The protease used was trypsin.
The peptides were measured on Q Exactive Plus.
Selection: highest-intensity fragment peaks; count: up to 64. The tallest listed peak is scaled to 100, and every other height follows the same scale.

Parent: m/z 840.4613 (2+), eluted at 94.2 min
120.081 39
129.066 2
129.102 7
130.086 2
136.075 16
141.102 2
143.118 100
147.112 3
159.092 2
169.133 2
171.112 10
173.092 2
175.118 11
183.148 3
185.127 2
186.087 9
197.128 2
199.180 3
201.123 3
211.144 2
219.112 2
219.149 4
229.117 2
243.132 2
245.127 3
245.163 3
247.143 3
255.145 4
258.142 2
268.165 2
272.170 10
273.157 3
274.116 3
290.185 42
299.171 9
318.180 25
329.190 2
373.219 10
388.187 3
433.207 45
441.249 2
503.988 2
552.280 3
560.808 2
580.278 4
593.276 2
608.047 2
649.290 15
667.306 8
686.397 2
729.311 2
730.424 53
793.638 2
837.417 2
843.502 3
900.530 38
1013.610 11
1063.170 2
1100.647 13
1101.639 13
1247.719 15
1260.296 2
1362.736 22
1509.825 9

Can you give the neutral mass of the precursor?
The neutral mass is 1678.908 Da, from (m/z − 1.00728) × 2.

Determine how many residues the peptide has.
Its length is 14 residues.

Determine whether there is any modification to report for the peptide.
Yes. Reportable: carbamidomethylation on the N-terminus.

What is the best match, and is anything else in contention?
- [Carbamidomethyl]-IFDFSLGIPFITPR, probability 90%

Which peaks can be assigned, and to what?
143.118 a1, 730.424 y6, 433.207 b3, 290.185 a2, 120.081 Imm-F, 900.530 y8, 318.180 b2, 1362.736 y12, 1247.719 y11, 649.290 b5-H2O, 1100.647 y10, 175.118 y1, 1013.610 y9, 373.219 y3, 171.112 b1, 272.170 y2, 1509.825 y13, 667.306 b5, 255.145 y2-NH3, 580.278 b4, 552.280 a4, 843.502 y7, 201.123 internal SL, 245.127 internal PF, 183.148 internal IP-CO, 268.165 internal GIP, 258.142 internal SLG, 211.144 internal IP, 837.417 b7

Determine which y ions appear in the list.
y1, y2, y3, y6, y7, y8, y9, y10, y11, y12 and y13.

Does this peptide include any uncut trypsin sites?
None.

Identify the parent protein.
Uncharacterized protein (PTTT1_LOCUS13864, A0A8J9X341), residues 69 to 82.